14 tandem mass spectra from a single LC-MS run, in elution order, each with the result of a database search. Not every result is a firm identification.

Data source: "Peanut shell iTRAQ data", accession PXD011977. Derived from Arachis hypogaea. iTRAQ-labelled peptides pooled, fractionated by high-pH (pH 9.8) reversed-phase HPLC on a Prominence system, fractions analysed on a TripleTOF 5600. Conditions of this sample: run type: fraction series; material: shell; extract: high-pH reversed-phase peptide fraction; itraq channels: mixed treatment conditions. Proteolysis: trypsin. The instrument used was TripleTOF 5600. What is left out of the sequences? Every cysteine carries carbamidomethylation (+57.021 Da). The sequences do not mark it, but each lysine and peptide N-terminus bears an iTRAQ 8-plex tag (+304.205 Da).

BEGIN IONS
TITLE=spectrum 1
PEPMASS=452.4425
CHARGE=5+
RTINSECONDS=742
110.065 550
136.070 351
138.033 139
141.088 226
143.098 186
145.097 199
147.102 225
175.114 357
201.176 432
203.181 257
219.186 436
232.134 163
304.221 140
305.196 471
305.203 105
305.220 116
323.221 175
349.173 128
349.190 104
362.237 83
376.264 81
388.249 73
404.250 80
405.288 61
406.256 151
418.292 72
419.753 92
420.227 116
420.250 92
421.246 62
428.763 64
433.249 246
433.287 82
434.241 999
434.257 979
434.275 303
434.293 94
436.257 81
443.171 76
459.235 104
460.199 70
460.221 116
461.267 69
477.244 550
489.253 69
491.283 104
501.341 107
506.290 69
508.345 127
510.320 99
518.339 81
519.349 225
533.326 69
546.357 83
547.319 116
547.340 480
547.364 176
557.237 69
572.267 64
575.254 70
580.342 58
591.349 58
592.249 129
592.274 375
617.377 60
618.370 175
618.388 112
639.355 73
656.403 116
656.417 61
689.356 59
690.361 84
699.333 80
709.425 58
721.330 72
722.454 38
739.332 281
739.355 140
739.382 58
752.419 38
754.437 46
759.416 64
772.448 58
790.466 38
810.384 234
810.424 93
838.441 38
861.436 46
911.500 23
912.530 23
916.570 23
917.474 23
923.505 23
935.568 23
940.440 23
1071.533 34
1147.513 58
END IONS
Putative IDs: unassigned

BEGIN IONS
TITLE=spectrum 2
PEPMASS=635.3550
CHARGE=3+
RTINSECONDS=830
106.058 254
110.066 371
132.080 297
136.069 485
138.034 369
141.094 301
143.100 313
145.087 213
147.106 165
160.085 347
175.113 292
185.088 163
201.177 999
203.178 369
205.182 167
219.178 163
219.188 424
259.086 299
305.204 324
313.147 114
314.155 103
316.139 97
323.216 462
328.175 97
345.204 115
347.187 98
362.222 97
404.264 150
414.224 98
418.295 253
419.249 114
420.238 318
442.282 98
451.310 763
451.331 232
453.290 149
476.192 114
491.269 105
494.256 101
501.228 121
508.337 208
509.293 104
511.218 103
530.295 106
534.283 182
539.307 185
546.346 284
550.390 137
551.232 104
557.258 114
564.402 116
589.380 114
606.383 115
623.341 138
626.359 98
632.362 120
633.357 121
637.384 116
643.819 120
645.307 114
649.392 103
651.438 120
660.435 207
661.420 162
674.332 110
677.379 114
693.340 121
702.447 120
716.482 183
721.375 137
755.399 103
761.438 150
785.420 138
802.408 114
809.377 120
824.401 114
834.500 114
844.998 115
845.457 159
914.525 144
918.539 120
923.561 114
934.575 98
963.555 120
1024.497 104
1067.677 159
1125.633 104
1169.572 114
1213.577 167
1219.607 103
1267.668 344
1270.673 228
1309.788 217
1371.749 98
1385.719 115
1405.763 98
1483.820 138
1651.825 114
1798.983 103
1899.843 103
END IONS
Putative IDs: unknown

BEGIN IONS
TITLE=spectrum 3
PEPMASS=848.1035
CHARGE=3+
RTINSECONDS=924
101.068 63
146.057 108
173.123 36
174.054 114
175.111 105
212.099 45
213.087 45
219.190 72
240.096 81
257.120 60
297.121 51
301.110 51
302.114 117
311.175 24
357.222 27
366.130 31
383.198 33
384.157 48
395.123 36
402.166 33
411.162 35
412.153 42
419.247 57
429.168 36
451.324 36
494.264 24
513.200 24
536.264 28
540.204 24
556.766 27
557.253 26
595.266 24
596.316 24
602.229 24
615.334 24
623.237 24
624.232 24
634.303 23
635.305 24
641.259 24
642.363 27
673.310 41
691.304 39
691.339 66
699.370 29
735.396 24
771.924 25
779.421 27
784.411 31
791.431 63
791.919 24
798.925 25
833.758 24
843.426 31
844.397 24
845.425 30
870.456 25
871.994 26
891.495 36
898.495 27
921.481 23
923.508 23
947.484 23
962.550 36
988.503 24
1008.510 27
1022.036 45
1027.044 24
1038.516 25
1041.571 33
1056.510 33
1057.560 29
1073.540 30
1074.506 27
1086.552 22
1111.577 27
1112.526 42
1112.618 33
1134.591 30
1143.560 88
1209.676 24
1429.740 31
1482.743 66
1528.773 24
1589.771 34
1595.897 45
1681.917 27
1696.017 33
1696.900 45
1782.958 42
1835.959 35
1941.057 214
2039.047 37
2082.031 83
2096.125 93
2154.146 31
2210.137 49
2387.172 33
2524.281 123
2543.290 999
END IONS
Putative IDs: unassigned

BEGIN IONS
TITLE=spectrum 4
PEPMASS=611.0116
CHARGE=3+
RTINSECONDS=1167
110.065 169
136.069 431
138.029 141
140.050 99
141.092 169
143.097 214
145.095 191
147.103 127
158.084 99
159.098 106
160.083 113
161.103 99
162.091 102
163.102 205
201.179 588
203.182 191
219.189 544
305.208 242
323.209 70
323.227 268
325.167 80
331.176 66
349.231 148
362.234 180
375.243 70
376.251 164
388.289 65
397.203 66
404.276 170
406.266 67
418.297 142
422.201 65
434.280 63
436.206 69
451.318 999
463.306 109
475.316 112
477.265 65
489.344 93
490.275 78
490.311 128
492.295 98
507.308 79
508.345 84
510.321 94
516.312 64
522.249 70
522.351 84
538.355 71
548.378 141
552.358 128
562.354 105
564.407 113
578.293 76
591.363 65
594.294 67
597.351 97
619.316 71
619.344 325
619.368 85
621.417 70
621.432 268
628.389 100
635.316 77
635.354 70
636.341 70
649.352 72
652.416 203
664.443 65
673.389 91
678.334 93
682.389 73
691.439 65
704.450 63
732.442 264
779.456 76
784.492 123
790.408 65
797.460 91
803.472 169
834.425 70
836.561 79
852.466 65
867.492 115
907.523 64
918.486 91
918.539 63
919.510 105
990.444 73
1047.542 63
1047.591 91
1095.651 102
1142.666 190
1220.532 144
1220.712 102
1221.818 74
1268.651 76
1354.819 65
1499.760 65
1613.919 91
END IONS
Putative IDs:
* GQELADEYGIK: probable
Peak labels: 362.234 (b1+), 451.318 (y1+), 564.407 (y2+), 619.344 (b3+), 621.417 (y3+), 784.492 (y4+), 803.472 (b5+), 918.486 (b6+), 1047.542 (b7+)

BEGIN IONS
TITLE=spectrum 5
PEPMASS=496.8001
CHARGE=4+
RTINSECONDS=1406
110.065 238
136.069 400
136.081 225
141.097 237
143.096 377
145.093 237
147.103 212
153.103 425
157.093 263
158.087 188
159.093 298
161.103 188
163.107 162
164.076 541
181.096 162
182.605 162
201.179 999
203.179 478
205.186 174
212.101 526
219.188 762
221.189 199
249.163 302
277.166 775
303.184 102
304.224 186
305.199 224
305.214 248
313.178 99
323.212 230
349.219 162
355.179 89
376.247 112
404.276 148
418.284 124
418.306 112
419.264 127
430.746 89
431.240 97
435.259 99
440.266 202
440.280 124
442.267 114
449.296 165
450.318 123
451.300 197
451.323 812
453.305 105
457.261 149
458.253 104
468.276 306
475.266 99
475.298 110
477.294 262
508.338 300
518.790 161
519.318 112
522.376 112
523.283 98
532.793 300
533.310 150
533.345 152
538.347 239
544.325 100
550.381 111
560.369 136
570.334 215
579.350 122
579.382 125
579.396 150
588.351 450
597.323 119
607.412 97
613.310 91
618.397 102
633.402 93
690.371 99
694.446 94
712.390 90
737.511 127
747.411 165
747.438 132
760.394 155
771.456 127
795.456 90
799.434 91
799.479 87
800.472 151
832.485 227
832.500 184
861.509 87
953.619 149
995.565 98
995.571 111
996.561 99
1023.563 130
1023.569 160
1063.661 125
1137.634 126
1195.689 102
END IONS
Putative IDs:
* TAVALSQVTAEASK: unlikely
Peak labels: 305.199 (y3++), 449.296 (a2+), 477.294 (b2+), 538.347 (y2+), 1137.634 (y8+)

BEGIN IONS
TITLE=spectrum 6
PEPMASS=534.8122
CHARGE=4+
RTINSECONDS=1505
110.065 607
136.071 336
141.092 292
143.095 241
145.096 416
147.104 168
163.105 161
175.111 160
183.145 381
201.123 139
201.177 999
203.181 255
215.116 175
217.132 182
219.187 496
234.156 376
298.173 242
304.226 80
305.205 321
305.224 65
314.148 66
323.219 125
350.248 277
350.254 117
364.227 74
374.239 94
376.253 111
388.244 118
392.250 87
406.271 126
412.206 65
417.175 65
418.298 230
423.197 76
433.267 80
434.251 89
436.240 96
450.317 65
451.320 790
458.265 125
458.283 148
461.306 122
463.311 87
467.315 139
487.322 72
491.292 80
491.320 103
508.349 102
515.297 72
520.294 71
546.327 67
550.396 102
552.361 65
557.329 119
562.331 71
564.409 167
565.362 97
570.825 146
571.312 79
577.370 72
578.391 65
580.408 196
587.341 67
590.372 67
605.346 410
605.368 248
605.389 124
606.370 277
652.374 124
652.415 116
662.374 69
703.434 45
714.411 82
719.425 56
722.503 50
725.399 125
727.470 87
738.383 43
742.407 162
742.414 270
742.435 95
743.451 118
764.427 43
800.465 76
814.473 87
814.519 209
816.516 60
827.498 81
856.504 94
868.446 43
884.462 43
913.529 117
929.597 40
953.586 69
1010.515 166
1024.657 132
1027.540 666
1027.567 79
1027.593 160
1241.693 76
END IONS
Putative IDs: unknown

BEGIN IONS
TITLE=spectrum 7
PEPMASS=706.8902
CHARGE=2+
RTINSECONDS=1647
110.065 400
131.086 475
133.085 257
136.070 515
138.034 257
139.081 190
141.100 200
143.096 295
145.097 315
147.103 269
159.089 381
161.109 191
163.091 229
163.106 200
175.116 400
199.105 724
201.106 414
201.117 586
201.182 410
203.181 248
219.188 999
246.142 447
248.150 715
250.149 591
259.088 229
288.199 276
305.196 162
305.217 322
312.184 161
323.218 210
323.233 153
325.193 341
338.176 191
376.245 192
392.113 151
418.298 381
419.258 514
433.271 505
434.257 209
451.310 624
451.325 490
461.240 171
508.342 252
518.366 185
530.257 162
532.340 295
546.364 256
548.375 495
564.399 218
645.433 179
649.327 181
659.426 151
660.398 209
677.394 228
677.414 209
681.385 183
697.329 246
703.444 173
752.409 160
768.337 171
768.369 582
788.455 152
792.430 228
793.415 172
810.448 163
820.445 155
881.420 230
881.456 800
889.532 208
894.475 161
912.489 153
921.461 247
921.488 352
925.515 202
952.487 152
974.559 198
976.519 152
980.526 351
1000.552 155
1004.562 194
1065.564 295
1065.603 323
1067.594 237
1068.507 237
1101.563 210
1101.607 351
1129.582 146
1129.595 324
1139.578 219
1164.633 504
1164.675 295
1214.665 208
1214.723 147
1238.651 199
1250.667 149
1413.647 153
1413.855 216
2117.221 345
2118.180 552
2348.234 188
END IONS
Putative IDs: no peptide assigned

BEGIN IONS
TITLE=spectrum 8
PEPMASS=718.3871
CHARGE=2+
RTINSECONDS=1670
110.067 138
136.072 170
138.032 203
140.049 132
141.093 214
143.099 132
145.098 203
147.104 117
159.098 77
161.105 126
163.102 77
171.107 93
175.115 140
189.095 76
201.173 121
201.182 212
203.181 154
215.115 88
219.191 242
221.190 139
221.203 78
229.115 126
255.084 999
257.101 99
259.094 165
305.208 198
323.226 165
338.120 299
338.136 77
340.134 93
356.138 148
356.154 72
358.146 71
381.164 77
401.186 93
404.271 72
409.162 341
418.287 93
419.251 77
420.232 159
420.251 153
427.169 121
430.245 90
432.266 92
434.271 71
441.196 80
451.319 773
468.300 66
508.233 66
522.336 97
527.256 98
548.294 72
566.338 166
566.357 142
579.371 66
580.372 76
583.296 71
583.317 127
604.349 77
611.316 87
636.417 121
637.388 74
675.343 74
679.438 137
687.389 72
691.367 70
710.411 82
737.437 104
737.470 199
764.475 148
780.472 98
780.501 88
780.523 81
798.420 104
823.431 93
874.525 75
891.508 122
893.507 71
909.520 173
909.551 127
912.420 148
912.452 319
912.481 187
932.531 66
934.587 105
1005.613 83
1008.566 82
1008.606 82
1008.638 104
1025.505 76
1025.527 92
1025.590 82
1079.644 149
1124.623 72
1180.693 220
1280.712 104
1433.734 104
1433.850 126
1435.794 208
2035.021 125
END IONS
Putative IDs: unassigned

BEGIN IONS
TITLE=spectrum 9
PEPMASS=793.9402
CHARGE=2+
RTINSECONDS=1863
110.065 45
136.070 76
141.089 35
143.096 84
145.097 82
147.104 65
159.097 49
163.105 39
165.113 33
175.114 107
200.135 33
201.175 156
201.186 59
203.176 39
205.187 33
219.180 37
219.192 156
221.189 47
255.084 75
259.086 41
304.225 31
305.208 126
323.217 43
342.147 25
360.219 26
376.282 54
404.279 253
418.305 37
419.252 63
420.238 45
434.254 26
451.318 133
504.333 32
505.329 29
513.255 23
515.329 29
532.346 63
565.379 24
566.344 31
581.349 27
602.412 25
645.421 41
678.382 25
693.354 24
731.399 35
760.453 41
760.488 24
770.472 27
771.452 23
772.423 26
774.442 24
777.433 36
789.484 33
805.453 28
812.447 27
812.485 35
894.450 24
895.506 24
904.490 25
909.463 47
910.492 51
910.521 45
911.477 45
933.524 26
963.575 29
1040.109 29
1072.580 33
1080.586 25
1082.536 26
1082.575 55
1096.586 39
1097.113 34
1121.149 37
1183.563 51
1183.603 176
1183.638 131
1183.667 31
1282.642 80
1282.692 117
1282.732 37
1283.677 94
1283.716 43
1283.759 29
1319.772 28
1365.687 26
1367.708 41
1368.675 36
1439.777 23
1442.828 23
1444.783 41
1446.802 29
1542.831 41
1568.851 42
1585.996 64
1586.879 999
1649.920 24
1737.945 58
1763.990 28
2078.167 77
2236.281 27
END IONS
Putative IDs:
* VTGDTMYNLLR: likely
Peak labels: 376.282 (a1+), 404.279 (b1+), 505.329 (b2+), 513.255 (y8++), 515.329 (y4+), 678.382 (y5+), 909.463 (b6+), 910.492 (y7+), 1082.536 (y9+), 1183.563 (y10+), 1282.642 (b9-NH3+)

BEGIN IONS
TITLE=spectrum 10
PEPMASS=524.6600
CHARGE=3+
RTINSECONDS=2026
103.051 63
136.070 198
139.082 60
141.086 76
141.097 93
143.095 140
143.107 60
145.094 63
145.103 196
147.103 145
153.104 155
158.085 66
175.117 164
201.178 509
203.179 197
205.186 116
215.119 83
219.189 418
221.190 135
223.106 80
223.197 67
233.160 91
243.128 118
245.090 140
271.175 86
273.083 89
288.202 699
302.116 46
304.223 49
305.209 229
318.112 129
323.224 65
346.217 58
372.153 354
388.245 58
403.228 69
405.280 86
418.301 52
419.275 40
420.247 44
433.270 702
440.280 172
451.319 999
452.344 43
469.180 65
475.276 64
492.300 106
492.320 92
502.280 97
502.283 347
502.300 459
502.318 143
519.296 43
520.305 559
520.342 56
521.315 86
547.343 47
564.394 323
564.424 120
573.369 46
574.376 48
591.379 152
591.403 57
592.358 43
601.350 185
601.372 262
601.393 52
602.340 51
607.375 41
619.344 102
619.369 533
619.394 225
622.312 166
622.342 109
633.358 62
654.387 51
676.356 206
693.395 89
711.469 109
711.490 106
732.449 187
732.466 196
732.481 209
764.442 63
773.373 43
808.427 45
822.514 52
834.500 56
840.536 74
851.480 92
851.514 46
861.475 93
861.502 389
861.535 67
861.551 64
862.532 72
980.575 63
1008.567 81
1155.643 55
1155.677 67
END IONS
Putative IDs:
* QSVLEFLK: probable
Peak labels: 405.280 (a1+), 433.270 (b1+), 451.319 (y1+), 492.300 (a2+), 502.300 (b2-H2O+), 520.305 (b2+), 564.394 (y2+), 591.379 (a3+), 601.350 (b3-H2O+), 602.340 (b3-NH3+), 619.369 (b3+), 711.469 (y3+), 732.449 (b4+), 822.514 (y4-H2O+), 861.502 (b5+), 980.575 (a6+), 1008.567 (b6+)

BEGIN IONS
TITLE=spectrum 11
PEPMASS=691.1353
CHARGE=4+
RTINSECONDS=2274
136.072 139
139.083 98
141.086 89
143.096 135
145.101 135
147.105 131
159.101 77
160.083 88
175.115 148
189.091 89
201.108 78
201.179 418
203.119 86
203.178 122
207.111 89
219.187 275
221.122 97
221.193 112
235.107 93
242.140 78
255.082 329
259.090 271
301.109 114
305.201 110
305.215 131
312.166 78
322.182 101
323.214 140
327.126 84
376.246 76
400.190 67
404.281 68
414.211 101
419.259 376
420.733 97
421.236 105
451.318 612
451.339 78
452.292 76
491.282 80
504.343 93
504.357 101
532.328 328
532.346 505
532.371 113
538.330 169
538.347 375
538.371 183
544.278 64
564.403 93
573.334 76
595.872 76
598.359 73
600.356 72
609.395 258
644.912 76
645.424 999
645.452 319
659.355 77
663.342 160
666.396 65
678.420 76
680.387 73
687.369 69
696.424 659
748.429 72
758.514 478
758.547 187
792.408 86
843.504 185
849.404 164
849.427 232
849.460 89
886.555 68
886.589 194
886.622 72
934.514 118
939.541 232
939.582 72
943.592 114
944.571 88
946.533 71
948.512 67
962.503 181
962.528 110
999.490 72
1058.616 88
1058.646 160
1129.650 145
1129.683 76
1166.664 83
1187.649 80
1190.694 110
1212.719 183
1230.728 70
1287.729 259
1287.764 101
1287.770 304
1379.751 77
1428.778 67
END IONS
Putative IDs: unidentified
Several fragments fit a peptide of similar m/z: NLILQGDATFSASK/3 at m/z 691.74, with 451.318 (y1+), 538.347 (y2+), 645.424 (b3+), 696.424 (y4+), 943.592 (b6+), 1058.616 (b7+), 1129.650 (b8+)

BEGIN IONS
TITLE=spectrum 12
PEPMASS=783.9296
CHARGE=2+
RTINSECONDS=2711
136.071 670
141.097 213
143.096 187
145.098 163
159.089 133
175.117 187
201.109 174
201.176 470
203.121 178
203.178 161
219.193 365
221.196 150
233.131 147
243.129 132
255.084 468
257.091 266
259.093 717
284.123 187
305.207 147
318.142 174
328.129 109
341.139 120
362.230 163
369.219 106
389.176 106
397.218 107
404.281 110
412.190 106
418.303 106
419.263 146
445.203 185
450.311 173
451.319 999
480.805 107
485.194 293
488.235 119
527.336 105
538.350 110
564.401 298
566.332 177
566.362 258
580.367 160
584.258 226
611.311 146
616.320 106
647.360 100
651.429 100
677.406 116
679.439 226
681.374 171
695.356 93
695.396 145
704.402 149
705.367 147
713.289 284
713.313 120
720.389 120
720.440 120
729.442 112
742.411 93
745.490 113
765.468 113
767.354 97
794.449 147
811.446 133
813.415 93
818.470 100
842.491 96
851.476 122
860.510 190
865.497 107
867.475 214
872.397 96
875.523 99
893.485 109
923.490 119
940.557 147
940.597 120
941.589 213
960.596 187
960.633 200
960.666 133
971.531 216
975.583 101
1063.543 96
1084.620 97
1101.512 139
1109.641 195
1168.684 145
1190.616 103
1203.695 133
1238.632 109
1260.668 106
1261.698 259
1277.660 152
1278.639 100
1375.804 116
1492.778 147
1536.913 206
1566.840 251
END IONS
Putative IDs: unknown

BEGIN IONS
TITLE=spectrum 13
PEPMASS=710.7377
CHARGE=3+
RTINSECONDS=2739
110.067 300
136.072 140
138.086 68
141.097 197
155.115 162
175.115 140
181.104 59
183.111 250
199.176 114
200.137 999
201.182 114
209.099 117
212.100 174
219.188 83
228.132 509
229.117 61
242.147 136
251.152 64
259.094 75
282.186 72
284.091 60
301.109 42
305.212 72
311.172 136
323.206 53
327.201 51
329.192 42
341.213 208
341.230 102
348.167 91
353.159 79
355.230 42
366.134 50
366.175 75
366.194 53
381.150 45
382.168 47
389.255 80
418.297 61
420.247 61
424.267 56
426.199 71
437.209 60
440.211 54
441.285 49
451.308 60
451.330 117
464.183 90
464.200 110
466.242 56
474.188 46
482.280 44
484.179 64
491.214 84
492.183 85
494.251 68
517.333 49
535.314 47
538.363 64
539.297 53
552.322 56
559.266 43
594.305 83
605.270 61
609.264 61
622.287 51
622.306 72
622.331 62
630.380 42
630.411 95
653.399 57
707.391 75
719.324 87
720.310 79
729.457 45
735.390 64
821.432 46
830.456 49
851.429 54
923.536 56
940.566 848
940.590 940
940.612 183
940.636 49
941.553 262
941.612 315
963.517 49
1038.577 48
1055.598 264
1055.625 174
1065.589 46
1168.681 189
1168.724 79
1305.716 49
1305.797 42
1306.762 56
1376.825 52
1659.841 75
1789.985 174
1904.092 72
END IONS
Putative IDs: no confident match

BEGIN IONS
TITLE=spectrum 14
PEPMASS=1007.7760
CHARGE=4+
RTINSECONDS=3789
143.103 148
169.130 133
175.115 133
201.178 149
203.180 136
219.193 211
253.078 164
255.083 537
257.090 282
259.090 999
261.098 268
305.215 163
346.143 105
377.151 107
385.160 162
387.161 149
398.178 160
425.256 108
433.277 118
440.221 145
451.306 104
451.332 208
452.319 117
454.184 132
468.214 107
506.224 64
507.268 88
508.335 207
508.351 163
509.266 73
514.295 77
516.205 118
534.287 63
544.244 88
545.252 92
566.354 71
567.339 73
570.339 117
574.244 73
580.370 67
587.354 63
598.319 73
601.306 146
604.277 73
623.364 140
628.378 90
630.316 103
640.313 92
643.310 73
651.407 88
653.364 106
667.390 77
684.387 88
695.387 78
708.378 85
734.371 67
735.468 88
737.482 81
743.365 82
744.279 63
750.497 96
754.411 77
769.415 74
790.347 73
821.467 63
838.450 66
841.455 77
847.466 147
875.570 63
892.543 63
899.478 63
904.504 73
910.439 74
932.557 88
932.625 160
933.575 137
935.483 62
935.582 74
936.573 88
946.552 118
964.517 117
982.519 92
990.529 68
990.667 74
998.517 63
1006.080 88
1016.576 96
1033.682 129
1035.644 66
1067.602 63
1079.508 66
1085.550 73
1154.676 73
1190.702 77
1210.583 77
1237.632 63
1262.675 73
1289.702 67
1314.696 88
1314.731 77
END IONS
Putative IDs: no reliable match